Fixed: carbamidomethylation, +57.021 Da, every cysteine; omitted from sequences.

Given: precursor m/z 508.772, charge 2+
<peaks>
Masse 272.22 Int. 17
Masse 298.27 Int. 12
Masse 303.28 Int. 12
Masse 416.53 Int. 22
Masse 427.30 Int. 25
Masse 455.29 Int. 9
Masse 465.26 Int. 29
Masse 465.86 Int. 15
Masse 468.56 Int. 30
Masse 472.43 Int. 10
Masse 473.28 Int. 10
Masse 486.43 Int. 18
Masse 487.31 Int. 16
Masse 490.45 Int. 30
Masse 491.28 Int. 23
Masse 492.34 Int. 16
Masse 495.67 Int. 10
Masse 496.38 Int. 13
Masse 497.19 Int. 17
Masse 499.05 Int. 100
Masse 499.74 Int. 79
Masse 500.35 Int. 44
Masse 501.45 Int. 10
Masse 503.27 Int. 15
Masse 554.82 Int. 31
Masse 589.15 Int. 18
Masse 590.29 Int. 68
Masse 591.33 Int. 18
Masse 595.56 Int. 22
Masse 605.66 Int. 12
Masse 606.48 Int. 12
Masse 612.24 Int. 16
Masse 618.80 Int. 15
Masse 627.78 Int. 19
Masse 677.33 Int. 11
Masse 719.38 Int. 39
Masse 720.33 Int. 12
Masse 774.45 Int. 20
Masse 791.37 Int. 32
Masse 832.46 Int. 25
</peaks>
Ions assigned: [(590.29, "y5"), (719.38, "y6"), (832.46, "y7"), (298.27, "b3"), (427.30, "b4"), (612.24, "b6"), (499.74, "p-H2O++"), (591.33, "y5 13C"), (720.33, "y6 13C")]
Rank 1: LALEQGTER [0.99]
Chemical formula: C42H73N13O16; Calculated monoisotopic mass: 1015.5298 Da; Matched intensity: 31%; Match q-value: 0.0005; Measured neutral mass: 1015.529 Da; Order taken from the database: L1-A2, Q5-G6, T7-R9

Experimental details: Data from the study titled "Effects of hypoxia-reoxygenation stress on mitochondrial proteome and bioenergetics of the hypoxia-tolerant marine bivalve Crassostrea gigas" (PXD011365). The sample derives from Magallana gigas. Recorded for this sample: material: gill mitochondria; extract: phosphoprotein-enriched mitochondrial proteins. The proteins were cleaved with trypsin. The fragment scans are low resolution (about ±0.5 m/z).